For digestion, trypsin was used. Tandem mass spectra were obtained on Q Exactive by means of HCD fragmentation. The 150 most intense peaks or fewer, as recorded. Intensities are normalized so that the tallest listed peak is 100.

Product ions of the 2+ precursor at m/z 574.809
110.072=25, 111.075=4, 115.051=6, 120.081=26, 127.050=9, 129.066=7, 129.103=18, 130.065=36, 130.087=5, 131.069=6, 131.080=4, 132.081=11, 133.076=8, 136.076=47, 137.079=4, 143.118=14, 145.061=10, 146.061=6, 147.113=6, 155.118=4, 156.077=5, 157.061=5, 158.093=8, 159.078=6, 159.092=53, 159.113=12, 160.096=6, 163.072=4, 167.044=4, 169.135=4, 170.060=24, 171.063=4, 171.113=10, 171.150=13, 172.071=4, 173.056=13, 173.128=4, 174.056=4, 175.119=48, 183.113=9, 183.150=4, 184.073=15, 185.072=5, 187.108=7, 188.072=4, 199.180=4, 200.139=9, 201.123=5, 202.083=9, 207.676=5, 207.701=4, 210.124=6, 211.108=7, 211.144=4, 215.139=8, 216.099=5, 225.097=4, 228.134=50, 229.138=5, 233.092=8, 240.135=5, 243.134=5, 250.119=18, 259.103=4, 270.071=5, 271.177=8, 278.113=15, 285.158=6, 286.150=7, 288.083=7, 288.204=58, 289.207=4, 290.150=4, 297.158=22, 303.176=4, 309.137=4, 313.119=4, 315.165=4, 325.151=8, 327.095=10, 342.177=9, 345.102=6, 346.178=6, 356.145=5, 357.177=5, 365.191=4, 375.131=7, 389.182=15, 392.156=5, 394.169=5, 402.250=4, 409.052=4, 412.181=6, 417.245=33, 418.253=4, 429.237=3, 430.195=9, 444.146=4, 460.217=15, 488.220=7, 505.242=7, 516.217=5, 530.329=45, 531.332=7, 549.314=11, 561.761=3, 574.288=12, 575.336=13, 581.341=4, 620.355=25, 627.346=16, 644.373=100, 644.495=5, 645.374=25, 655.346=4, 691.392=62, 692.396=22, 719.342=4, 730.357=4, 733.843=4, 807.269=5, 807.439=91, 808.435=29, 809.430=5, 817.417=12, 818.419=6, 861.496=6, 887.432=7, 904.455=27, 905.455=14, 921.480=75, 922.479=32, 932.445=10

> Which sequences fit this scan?
GGLNYNLELR (99%)

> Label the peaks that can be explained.
644.37 → y5
807.44 → y6
921.48 → y7
288.20 → y2
228.13 → b3
175.12 → y1
136.08 → immonium Y
530.33 → y4
417.25 → y3
922.48 → y7 13C
808.44 → y6 13C
904.46 → y7-NH3
645.37 → y5 13C
250.12 → int. NY-CO
627.35 → y5-NH3
278.11 → int. NY
143.12 → int. GL-CO
905.46 → y7-NH3 13C
171.11 → int. GL
200.14 → a3
342.18 → b4
215.14 → int. LE-CO
325.15 → b4-NH3
158.09 → y1-NH3
271.18 → y2-NH3
531.33 → y4 13C
505.24 → b5
115.05 → b2
210.12 → b3-H2O
285.16 → int. GLN
357.18 → int. NLE
243.13 → int. LE
392.16 → int. NYN
229.14 → b3 13C
289.21 → y2 13C
137.08 → immonium Y 13C

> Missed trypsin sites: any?
None were missed.